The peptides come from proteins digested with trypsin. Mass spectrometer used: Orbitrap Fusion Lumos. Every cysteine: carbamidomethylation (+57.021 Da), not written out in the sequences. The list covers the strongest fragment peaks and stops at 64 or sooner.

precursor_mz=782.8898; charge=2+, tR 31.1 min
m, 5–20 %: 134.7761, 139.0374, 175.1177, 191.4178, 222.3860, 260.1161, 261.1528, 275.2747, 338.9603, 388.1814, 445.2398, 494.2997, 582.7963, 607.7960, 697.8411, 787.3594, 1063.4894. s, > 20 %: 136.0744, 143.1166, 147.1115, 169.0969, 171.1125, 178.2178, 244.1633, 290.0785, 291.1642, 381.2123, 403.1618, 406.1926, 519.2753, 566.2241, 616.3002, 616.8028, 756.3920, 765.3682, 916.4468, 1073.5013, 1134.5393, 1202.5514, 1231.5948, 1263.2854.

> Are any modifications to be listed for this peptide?
No, there is none to report.

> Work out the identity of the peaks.
147.1115 -> y1 +K, 261.1528 -> y2 +N, 445.2398 -> y4 +PS, 916.4468 -> y8, 1063.4894 -> y9 +F, 1134.5393 -> y10 +A, 1231.5948 -> y11 +P, 616.3002 -> y11^2, 697.8411 -> y12^2 +Y, 171.1125 -> b2 +AV, 607.7960 -> y11-NH3^2, 143.1166 -> a2, 136.0744 -> immonium Y, 616.8028 -> y11^2+i

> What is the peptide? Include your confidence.
AVYPAFDKNNPSNK - 0.99

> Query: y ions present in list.
y1, y2, y4, y8, y9, y10, y11 and y12.